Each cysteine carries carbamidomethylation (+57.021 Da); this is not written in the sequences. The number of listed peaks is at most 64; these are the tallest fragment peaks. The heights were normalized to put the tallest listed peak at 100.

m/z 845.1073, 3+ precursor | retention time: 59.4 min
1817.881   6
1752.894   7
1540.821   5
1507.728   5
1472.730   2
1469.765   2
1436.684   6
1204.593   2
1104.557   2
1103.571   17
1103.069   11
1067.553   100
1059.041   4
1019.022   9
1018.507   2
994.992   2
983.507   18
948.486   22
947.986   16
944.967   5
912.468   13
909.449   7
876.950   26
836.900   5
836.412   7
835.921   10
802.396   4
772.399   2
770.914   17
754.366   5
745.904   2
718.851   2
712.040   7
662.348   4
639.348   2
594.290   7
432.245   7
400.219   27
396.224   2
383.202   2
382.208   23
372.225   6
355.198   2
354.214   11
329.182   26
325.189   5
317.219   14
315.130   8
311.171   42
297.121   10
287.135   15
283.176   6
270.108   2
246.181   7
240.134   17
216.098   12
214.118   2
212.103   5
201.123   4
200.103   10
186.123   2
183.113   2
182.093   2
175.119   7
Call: LSQAPAAAAPDAPRPLSQEMVDAVK
Confidence: 0.99
Elemental formula: C109H181N31O36S
Calculated monoisotopic mass: 2532.3006 Da
Precursor error: -0.2 ppm
Explained intensity: 76%
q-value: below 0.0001
Organism: Myxococcus xanthus
Measured neutral mass: 2532.300 Da
Stretches of unproven order: L1-S2, P10-D11, P13-E19, M20-V21, V24-K25
Fragment annotation: 183.113 (b2-H2O), 200.103 (int QA), 201.123 (b2), 214.118 (int AAA), 216.098 (int SQ), 240.134 (int APA), 246.181 (y2), 287.135 (int SQA), 311.171 (b3-H2O), 317.219 (y3), 329.182 (b3), 372.225 (a4), 382.208 (b4-H2O), 400.219 (b4), 432.245 (y4), 639.348 (b7), 662.348 (y6), 770.914 (y14^2+), 876.950 (y16^2+), 912.468 (y17^2+), 947.986 (y18^2+), 948.486 (y18^2+ isotope), 983.507 (y19^2+), 1019.022 (y20^2+), 1059.041 (y21-NH3^2+), 1067.553 (y21^2+), 1103.069 (y22^2+), 1103.571 (y22^2+ isotope), 1469.765 (y13), 1540.821 (y14), 1752.894 (y16)

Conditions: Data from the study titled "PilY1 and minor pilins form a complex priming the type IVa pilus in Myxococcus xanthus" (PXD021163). Origin (species): Myxococcus xanthus DK 1622. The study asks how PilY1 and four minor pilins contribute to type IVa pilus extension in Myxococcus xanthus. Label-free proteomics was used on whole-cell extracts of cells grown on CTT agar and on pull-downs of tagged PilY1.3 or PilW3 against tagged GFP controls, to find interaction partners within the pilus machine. For digestion, trypsin was used. Recorded on Q Exactive.